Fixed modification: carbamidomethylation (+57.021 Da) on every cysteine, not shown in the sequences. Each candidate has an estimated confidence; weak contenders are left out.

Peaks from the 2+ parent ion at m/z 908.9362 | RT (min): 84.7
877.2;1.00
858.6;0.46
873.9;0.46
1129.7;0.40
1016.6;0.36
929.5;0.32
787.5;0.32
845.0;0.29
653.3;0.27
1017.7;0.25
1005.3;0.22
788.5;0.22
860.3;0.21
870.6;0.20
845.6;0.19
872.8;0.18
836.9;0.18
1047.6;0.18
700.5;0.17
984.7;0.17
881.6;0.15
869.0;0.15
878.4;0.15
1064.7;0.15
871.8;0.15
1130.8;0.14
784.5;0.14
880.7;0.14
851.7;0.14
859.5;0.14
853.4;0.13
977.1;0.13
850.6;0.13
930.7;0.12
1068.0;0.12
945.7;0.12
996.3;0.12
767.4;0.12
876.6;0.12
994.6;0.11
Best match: QLGCGTALSAASSAYFGR (confidence 0.90)
Modified residues: only the fixed ones; Formula: C77H121N23O26S; Precursor mass error: +0.3 ppm; Bonds covered: 7 of 17; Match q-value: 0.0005; Species: Gallus gallus
Identified fragments:
700.5  y6
784.5  b8-NH3
787.5  y7
845.0  y17(2+)
858.6  y8
859.5  y8 13C
929.5  y9
1016.6  y10
1017.7  y10 13C
1129.7  y11
1130.8  y11 13C

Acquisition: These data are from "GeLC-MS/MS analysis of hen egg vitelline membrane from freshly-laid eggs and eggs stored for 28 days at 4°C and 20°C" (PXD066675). Source species: Gallus gallus. Recorded for this sample: strain: Lohmann Tradition laying hens; material: egg vitelline membrane; time: 28 days storage; treatment: storage at 20 °C. Proteins were subjected to digestion with trypsin. These spectra were measured on LTQ Orbitrap Velos. Fragment tolerance: 0.5 m/z.